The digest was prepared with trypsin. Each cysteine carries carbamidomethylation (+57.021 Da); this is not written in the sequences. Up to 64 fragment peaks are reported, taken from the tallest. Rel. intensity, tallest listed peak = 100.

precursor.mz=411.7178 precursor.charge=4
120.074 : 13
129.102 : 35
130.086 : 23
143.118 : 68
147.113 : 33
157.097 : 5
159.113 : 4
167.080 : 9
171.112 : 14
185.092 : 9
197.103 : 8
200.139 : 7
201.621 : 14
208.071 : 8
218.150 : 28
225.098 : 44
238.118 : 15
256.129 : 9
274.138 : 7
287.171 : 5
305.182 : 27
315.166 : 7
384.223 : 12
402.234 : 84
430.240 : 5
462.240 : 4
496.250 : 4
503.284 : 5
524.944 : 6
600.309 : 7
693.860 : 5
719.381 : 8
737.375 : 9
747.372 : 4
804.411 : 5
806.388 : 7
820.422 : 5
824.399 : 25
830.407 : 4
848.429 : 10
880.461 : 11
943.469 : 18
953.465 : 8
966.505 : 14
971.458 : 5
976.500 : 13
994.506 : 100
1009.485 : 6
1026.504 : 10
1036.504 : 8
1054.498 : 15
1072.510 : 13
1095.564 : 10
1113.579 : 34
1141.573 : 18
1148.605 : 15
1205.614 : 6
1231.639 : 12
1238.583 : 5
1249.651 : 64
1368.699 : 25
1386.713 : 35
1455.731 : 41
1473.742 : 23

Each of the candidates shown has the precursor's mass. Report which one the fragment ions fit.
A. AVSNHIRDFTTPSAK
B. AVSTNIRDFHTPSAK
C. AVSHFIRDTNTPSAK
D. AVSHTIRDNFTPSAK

It's D: AVSHTIRDNFTPSAK. b and y ions that find a matching peak: 13 for A, 13 for B, 14 for C and 18 for D.

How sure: 99%
Assigned peaks: 129.102 -> y1-H2O, 130.086 -> y1-NH3, 143.118 -> a2, 147.113 -> y1, 157.097 -> int. PS-CO, 167.080 -> int. PS-H2O, 171.112 -> b2, 185.092 -> int. PS, 197.103 -> int. SH-CO, 200.139 -> y2-H2O, 201.621 -> y4++, 218.150 -> y2, 225.098 -> int. SH, 238.118 -> int. PSA-H2O, 256.129 -> int. PSA, 287.171 -> y3-H2O, 305.182 -> y3, 384.223 -> y4-H2O, 402.234 -> y4, 496.250 -> b5, 503.284 -> y5, 524.944 -> y14+++, 693.860 -> y12++, 737.375 -> y13++, 747.372 -> y7-NH3, 880.461 -> b8, 966.505 -> a9, 976.500 -> b9-H2O, 994.506 -> b9, 1113.579 -> a10, 1141.573 -> b10, 1148.605 -> y10, 1231.639 -> y11-H2O, 1249.651 -> y11, 1368.699 -> y12-H2O, 1386.713 -> y12, 1455.731 -> y13-H2O, 1473.742 -> y13